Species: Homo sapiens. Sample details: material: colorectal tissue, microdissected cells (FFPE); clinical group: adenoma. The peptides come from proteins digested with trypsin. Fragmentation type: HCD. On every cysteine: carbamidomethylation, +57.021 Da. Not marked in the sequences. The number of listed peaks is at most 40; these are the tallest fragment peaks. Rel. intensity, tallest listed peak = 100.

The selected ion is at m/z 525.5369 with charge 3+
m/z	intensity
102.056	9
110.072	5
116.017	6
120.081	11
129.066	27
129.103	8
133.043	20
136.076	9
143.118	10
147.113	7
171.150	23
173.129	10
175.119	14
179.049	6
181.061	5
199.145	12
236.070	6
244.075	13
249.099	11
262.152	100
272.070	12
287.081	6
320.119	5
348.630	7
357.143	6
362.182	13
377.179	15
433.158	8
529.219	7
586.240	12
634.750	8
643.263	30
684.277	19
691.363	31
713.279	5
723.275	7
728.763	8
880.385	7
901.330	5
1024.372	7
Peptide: ECNNRGCCFDSR
Match confidence: firm, 99%
Modifications: only the fixed ones | Theoretical neutral mass: 1573.5820 Da | Intensity explained: 53% | Species: Homo sapiens | Precursor neutral mass: 1573.589 Da | Order not fixed by the main ion series: G6-C7, C8-F9
Identified fragments: a1 (102.06), imm F (120.08), imm C(cam) (133.04), y1 (175.12), y2 (262.15), b2-H2O (272.07), b6-H2O 2+ (357.14), y3 (377.18), y8 2+ (529.22), y9 2+ (586.24), y10-NH3 2+ (634.75), y10 2+ (643.26), y5 (684.28), b6-H2O (713.28), y11 2+ (723.28), y7 (901.33)